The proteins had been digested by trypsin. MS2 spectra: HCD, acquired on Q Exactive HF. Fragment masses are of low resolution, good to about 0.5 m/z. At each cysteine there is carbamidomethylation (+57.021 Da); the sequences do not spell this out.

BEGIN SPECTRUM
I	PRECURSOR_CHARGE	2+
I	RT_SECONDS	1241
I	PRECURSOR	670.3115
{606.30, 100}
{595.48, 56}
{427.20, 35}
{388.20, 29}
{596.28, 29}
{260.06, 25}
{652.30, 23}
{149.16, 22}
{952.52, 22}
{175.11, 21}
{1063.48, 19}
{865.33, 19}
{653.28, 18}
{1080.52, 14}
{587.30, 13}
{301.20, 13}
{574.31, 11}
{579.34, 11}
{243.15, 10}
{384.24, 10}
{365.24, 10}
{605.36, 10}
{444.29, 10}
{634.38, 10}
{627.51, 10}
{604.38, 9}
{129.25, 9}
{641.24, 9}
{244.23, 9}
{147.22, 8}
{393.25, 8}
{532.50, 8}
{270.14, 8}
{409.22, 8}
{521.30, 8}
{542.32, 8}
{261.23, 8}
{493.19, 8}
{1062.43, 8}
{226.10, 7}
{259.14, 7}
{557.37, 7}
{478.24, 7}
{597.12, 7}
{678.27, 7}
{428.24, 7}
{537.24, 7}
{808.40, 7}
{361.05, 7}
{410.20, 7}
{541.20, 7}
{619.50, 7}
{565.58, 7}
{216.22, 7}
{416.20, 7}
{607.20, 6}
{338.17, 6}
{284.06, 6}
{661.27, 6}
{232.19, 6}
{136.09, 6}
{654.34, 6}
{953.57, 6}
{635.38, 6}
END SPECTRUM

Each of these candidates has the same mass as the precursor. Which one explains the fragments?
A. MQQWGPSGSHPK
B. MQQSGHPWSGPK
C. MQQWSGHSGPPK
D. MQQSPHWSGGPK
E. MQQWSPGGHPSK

Final answer: B, MQQSGHPWSGPK.

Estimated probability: 0.99
Peaks accounted for:
m/z 147.22: y1
m/z 226.10: y2-H2O
m/z 232.19: a2
m/z 243.15: b2-NH3
m/z 244.23: y2
m/z 260.06: b2
m/z 301.20: y3
m/z 388.20: b3 or y4
m/z 557.37: y5-NH3
m/z 574.31: y5
m/z 652.30: b6-NH3
m/z 661.27: parent-H2O^2
m/z 808.40: y7
m/z 865.33: y8
m/z 952.52: y9
m/z 953.57: y9 M+1
m/z 1063.48: y10-NH3
m/z 1080.52: y10